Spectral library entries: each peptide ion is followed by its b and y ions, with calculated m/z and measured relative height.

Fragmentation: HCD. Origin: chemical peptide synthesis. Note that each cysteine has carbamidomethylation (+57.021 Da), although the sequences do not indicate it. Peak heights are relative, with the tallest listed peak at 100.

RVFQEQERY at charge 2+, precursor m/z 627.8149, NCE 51
403.245 Th / 100 b3
660.346 Th / 77 b5
531.304 Th / 58 b4
256.177 Th / 34 b2
338.182 Th / 30 y2
182.081 Th / 22 y1
917.448 Th / 14 b7
788.405 Th / 9 b6
595.283 Th / 8 y4
467.225 Th / 7 y3
852.385 Th / 7 y6

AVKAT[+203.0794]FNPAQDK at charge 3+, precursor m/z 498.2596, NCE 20
558.288 Th / 100 y5
370.245 Th / 54 b4
279.648 Th / 39 y5^2
672.331 Th / 36 y6
819.400 Th / 33 y7
299.208 Th / 25 b3
171.113 Th / 17 b2
262.140 Th / 17 y2
661.833 Th / 15 y10^2
390.198 Th / 13 y3
147.113 Th / 12 y1
336.669 Th / 4 y6^2
461.235 Th / 4 y4

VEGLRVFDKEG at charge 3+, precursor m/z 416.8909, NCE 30
510.777 Th / 100 y9^2
575.299 Th / 91 y10^2
229.118 Th / 25 b2
333.177 Th / 16 y3
205.082 Th / 9 y2
448.204 Th / 6 y4
482.267 Th / 6 y8^2
555.325 Th / 5 b5
595.272 Th / 4 y5
286.140 Th / 3 b3
694.341 Th / 3 y6
425.725 Th / 1 y7^2

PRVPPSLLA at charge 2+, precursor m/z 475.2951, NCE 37
747.451 Th / 100 b7
634.367 Th / 70 b6
203.139 Th / 25 y2
353.230 Th / 13 b3
254.161 Th / 12 b2
317.687 Th / 5 b6^2
225.645 Th / 4 b4^2
274.171 Th / 3 b5^2
374.229 Th / 2 b7^2
450.282 Th / 2 b4
860.535 Th / 2 b8
597.361 Th / 1 y6

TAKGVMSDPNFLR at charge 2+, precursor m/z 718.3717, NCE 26
632.329 Th / 100 y11^2
646.367 Th / 91 y5
979.467 Th / 76 y8
1135.556 Th / 73 y10
790.376 Th / 36 b8
848.426 Th / 36 y7
457.277 Th / 33 b5
588.317 Th / 17 b6
1078.535 Th / 17 y9
358.208 Th / 15 b4
301.187 Th / 12 b3
667.848 Th / 12 y12^2
761.394 Th / 11 y6
175.119 Th / 6 y1
173.092 Th / 3 b2
675.349 Th / 3 b7
1261.625 Th / 3 b12
288.203 Th / 2 y2
539.771 Th / 2 y9^2
1263.651 Th / 2 y11

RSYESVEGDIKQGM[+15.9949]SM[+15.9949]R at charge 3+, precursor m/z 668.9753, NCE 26
491.744 Th / 100 y8^2
1023.438 Th / 71 b9
741.302 Th / 35 y6
1136.522 Th / 27 b10
435.202 Th / 24 y7^2
613.243 Th / 22 y5
696.841 Th / 19 b12^2
577.768 Th / 18 y10^2
851.389 Th / 18 b7
642.290 Th / 15 y11^2
722.347 Th / 12 b6
869.397 Th / 11 y7
549.258 Th / 8 y9^2
371.155 Th / 6 y6^2
735.340 Th / 6 y13^2
1264.617 Th / 6 b11
536.246 Th / 5 b4
426.198 Th / 4 b7^2
512.223 Th / 4 b9^2
623.278 Th / 4 b5
175.119 Th / 2 y1
908.411 Th / 2 b8
915.904 Th / 2 b16^2
409.186 Th / 1 y3

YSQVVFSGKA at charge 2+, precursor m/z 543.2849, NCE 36
509.272 Th / 100 y5
362.203 Th / 94 y4
608.340 Th / 69 y6
275.171 Th / 47 y3
707.409 Th / 38 y7
218.150 Th / 35 y2
379.161 Th / 28 b3
251.103 Th / 27 b2
922.499 Th / 21 y9
478.230 Th / 13 b4
835.467 Th / 12 y8
255.140 Th / 5 y5^2
304.674 Th / 2 y6^2
577.298 Th / 1 b5